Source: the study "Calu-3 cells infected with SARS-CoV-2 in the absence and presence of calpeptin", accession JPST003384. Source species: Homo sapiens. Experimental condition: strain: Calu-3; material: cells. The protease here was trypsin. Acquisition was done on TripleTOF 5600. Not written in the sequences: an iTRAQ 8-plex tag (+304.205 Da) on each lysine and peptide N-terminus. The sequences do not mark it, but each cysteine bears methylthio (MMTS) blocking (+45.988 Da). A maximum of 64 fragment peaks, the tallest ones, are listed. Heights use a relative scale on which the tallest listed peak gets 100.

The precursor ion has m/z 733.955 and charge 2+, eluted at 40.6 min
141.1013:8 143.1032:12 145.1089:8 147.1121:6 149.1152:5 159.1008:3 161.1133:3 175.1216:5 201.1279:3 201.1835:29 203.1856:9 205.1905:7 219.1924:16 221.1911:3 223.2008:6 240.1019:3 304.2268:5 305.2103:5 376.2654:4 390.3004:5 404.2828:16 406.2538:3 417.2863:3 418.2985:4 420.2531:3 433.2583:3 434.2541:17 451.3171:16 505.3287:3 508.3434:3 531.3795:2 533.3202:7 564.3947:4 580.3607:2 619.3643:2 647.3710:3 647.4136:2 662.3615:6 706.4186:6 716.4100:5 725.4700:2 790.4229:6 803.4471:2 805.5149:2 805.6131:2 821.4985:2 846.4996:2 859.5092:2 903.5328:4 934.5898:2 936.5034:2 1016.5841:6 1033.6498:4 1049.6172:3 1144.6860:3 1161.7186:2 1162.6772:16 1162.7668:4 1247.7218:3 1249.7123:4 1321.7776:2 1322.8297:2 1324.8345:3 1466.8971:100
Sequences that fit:
  EVEQLIK, 95%
PTMs: only the fixed ones; Chemical formula: C52[13C]14H115N15[15N]2O19; Cleavages seen: 6 of 6; Protein: Proteasome subunit alpha type-4 (PSMA4, P25789); Protein positions: 232-238; Protein's organism: Homo sapiens; Observed mass: 1465.895 Da; Order not fixed by the main ion series: none
Assigned peaks:
141.1013 8 unknown
143.1032 12 unknown
145.1089 8 unknown
147.1121 6 unknown
149.1152 5 unknown
159.1008 3 unknown
161.1133 3 unknown
175.1216 5 unknown
201.1279 3 unknown
201.1835 29 unknown
203.1856 9 unknown
205.1905 7 unknown
219.1924 16 unknown
221.1911 3 unknown
223.2008 6 unknown
240.1019 3 unknown
304.2268 5 unknown
305.2103 5 intact tag
376.2654 4 unknown
390.3004 5 unknown
404.2828 16 unknown
406.2538 3 a1
417.2863 3 unknown
418.2985 4 unknown
420.2531 3 unknown
433.2583 3 unknown
434.2541 17 b1
451.3171 16 y1
505.3287 3 a2
508.3434 3 unknown
531.3795 2 unknown
533.3202 7 b2
564.3947 4 y2
580.3607 2 unknown
619.3643 2 unknown
647.3710 3 unknown
647.4136 2 unknown
662.3615 6 b3
706.4186 6 unknown
716.4100 5 unknown
725.4700 2 unknown
790.4229 6 b4
803.4471 2 unknown
805.5149 2 unknown
805.6131 2 unknown
821.4985 2 unknown
846.4996 2 unknown
859.5092 2 unknown
903.5328 4 unknown
934.5898 2 y5
936.5034 2 unknown
1016.5841 6 b6
1033.6498 4 y6
1049.6172 3 unknown
1144.6860 3 unknown
1161.7186 2 unknown
1162.6772 16 unknown
1162.7668 4 unknown
1247.7218 3 unknown
1249.7123 4 unknown
1321.7776 2 unknown
1322.8297 2 unknown
1324.8345 3 unknown
1466.8971 100 precursor